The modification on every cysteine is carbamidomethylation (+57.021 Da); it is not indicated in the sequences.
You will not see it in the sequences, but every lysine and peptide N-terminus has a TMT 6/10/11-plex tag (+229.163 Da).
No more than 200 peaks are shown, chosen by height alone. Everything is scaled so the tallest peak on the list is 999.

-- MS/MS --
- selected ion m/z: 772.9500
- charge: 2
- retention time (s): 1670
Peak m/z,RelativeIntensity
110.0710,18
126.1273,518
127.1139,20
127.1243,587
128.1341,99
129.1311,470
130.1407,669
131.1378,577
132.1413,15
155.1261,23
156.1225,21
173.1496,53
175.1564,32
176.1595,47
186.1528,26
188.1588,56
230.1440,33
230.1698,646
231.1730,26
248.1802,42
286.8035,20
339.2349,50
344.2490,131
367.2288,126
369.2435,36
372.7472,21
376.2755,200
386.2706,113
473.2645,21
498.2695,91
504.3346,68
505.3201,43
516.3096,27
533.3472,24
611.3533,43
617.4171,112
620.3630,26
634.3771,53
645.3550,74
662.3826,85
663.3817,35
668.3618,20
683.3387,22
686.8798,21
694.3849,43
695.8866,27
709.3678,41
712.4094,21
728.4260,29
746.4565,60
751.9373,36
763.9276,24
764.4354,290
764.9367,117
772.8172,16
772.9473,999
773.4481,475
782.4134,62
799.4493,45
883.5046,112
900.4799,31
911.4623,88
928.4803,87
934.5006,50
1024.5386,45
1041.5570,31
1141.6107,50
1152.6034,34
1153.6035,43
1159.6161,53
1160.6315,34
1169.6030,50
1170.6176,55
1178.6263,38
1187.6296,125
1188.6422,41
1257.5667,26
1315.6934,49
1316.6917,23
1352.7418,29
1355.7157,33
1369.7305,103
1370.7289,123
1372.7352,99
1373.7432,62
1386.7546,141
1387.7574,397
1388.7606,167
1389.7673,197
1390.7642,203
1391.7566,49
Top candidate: RFEHELQK 0.99
PTMs: only the fixed ones
Formula: C64[13C]8H115N17[15N]2O18
Backbone bonds with an ion: 7 of 7
Observed mass: 1543.885 Da
Stretches of unproven order: none
Peak identities:
imm. H 110.0710
tag reporter 126.1273
tag reporter 127.1243
tag reporter 128.1341
tag reporter 129.1311
tag reporter 130.1407
tag reporter 131.1378
tag reporter M+1 132.1413
whole tag 230.1698
whole tag M+1 231.1730
y1 376.2755
b1 386.2706
y6-NH3 2+ 498.2695
y2 504.3346
b2-NH3 516.3096
b2 533.3472
y3 617.4171
a3 634.3771
b3-NH3 645.3550
b3 662.3826
b3 M+1 663.3817
y4 746.4565
prec-NH3 2+ 764.4354
prec-NH3 2+ M+1 764.9367
prec 2+ 772.9473
prec 2+ M+1 773.4481
b4-NH3 782.4134
b4 799.4493
y5 883.5046
b5-NH3 911.4623
b5 928.4803
b6-NH3 1024.5386
b6 1041.5570
y7-H2O 1141.6107
b7-NH3 1152.6034
b7-NH3 M+1 1153.6035
y7 1159.6161
b7 1169.6030

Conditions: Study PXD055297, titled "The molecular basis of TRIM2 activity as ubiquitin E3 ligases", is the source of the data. Organisms in this study: Homo sapiens and Mus musculus. The sample: method: TMT isobaric labelling, high pH reversed-phase fractionation, nanoLC-MS/MS DDA; fraction: fraction 11. For digestion, trypsin was used. The fragments were produced by HCD.